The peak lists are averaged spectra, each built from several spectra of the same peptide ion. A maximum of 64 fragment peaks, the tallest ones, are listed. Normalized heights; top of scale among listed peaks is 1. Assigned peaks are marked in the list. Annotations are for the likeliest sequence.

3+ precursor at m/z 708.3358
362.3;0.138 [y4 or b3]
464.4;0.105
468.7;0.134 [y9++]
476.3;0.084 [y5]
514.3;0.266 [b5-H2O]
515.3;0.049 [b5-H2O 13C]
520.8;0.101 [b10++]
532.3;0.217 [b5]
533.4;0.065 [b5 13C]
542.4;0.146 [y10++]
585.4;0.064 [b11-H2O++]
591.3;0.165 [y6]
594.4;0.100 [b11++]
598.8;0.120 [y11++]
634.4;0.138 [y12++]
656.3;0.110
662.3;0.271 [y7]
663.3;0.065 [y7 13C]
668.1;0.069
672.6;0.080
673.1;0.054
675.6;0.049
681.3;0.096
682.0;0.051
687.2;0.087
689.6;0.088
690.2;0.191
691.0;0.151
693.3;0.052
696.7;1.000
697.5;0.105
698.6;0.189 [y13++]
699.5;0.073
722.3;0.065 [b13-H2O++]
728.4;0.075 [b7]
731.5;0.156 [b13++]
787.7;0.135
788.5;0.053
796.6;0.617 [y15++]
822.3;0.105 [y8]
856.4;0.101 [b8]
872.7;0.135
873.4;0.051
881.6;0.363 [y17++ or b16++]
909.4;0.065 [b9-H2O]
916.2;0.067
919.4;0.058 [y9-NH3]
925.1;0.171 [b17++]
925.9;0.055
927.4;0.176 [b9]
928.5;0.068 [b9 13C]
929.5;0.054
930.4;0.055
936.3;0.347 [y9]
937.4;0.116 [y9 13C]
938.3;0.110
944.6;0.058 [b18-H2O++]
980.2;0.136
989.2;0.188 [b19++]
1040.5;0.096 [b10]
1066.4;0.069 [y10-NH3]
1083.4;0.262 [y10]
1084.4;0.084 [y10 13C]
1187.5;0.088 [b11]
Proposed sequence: M[+15.9949]TLGLPVQAIM[+15.9949]NC[+57.0215]ADNSGAK, probability 99%
Calculated monoisotopic mass: 2121.9857 Da; Explained intensity: 64%; Cleavages seen: 12 of 19

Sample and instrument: organism=Schizosaccharomyces pombe. Fragmented using CID. The fragment scans are low resolution (about ±0.5 m/z).